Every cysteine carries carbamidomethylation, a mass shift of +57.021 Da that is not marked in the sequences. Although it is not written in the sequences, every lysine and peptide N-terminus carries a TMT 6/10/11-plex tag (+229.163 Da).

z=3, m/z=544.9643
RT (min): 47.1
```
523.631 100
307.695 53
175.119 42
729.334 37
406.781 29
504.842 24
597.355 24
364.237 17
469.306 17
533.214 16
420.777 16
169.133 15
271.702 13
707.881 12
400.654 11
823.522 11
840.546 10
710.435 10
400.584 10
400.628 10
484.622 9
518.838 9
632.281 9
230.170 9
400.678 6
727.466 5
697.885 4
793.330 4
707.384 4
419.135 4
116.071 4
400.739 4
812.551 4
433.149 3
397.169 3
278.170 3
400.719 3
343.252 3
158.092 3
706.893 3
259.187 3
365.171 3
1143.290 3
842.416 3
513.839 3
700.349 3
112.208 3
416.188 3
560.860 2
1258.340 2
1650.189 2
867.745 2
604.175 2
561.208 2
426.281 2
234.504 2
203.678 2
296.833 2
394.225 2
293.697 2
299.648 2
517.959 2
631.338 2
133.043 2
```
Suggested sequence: IRDLLPVM[+15.9949]CDR
ID confidence: very high, 99%
Not ruled out: none
Molecular formula: C66[13C]4H122N19[15N]O20S2
Error: +1.3 ppm
Intensity explained: 66%
Bonds covered: 7 of 10
Organism: Rattus norvegicus
Order taken from the database: R2-D3, M8-D10
Labelled peaks: imm C(cam) = 133.043, y1-NH3+ = 158.092, y1+ = 175.119, tag ion = 230.170, b3++ = 307.695, b1+ = 343.252, b4++ = 364.237, y6-CH4SO++ = 365.171, y6++ = 397.169, b5++ = 420.777, y3-NH3+ = 433.149, b6++ = 469.306, b7++ = 518.838, precursor-CH4SO+++ = 523.631, y4-CH4SO+ = 533.214, b3-NH3+ = 597.355, y5-CH4SO+ = 632.281, b4-NH3+ = 710.435, b4+ = 727.466, y6-CH4SO+ = 729.334, y6+ = 793.330, a5+ = 812.551, b5-NH3+ = 823.522, b5+ = 840.546, y7-CH4SO+ = 842.416

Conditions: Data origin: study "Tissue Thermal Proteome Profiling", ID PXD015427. Species of origin: Rattus norvegicus. The digesting enzyme was trypsin. Fragmentation: HCD; instrument: Q Exactive.